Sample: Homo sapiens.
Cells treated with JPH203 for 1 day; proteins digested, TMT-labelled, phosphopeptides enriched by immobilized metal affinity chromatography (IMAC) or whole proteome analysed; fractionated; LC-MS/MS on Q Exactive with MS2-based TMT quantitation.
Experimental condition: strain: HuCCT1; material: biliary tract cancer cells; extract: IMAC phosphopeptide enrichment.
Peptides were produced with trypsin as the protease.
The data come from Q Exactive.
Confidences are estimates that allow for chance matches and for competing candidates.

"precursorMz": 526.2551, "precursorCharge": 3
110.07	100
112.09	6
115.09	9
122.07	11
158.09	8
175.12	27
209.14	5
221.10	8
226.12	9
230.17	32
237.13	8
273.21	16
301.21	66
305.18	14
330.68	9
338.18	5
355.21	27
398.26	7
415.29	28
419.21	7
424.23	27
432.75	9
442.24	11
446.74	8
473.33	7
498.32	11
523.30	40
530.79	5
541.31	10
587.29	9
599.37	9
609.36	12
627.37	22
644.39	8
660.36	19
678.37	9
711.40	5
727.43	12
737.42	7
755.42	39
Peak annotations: 175.12 is y1, 419.21 is y3, 301.21 is b1, 398.26 is b2, 627.37 is b4, 755.42 is b5, 446.74 is b6++, 158.09 is y1-NH3, 355.21 is y3-CH4SO, 587.29 is y5-H3PO4, 609.36 is b4-H2O, 737.42 is b5-H2O, 530.79 is b8-H3PO4++, 273.21 is a1, 498.32 is a3, 599.37 is a4, 727.43 is a5, 209.14 is int(HV-CO), 226.12 is int(PQ), 237.13 is int(HV), 110.07 is immonium H, 112.09 is immonium R-NH3, 230.17 is intact tag
Sequence: [TMT6plex]-APQTQHVS[Phospho]PM[Oxidation]R 99%
Error: +0.2 ppm | Matched intensity: 67% | Bonds covered: 7 of 10 | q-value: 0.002 | Taxon: Homo sapiens